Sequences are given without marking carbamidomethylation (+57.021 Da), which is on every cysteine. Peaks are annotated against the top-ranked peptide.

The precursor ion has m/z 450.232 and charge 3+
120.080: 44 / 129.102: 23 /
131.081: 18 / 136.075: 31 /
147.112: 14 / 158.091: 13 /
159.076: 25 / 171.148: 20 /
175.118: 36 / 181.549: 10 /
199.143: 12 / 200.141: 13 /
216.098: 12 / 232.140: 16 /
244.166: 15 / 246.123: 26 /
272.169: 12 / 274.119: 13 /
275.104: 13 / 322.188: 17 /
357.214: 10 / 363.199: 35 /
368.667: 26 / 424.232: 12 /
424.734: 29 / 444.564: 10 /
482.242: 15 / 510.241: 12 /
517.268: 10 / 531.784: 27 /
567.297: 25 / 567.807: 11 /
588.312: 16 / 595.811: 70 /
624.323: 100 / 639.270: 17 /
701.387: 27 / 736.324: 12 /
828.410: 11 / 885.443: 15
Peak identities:
y1 +R	175.118
y3 +TS	363.199
y7^2	424.734
y8^2 +D	482.242
y9^2 +V	531.784
y10^2 +A	567.297
y11^2 +G	595.811
y12^2 +G	624.323
b2 +TG	159.076
b3 +G	216.098
y1-NH3	158.091
a2	131.081
precursor-NH3^3	444.564
Proposed sequence: TGGAVDRLTDTSR
Reliability: high, 99%
Bonds covered: 8 of 12
Protein match: Tubulin polymerization-promoting protein family member 3 (TPPP3, Q9BW30)
Residues: 118-130
Neutral mass: 1347.674 Da
Order not shown by the fragments: R7-D10, T11-S12

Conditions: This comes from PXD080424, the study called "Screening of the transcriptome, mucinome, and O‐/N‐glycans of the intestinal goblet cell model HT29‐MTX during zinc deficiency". The sample analysed here came from Homo sapiens. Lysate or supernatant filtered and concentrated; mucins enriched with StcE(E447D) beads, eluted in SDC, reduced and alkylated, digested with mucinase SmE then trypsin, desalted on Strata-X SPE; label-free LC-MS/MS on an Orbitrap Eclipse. Proteins were subjected to digestion with trypsin. Instrument and fragmentation method: Orbitrap Eclipse, HCD.